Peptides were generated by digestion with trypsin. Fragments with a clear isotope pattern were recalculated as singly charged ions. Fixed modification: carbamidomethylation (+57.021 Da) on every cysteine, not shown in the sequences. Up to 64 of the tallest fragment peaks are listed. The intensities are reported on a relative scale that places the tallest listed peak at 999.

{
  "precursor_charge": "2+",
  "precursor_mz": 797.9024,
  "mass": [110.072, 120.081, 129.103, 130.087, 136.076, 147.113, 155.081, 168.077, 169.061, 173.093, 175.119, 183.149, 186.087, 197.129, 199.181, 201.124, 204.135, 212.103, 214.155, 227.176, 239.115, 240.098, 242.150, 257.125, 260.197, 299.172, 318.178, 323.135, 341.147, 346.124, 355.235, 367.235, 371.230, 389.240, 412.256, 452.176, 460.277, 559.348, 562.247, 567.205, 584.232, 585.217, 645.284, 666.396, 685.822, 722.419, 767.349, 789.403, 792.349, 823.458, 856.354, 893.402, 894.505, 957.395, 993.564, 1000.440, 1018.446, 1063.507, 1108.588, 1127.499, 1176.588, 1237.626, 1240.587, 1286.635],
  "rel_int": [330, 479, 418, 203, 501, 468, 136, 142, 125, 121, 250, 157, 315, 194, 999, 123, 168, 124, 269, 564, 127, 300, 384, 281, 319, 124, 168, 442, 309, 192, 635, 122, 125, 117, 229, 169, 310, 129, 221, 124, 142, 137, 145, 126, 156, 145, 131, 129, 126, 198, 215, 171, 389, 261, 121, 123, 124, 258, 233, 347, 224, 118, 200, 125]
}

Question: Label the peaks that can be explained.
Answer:
m/z 147.113: y1
m/z 260.197: y2
m/z 389.240: y3
m/z 460.277: y4
m/z 559.348: y5
m/z 823.458: y7
m/z 993.564: y9
m/z 1108.588: y10
m/z 1237.626: y11
m/z 186.087: b2
m/z 257.125: b3
m/z 129.103: y1-H2O
m/z 130.087: y1-NH3
m/z 371.230: y3-H2O
m/z 168.077: b2-H2O
m/z 169.061: b2-NH3
m/z 239.115: b3-H2O
m/z 240.098: b3-NH3
m/z 341.147: b4-NH3
m/z 584.232: b6-H2O
m/z 585.217: b6-NH3
m/z 1018.446: b10-H2O
m/z 346.124: int. TED
m/z 136.076: imm(Y)

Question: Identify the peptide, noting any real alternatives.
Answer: QGATEDVATYVAELK, probability 0.99

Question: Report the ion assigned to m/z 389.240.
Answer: Identity of m/z 389.240: y3 - the last 3 residues (ELK), charge 1+.

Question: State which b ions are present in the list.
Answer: b2 and b3.

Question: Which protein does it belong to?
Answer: Uncharacterized protein K02A2.6-like (LOC126910799, A0A9R0DNP2, Spodoptera frugiperda), residues 96 to 110 (not unique: other genes encoding it, 4).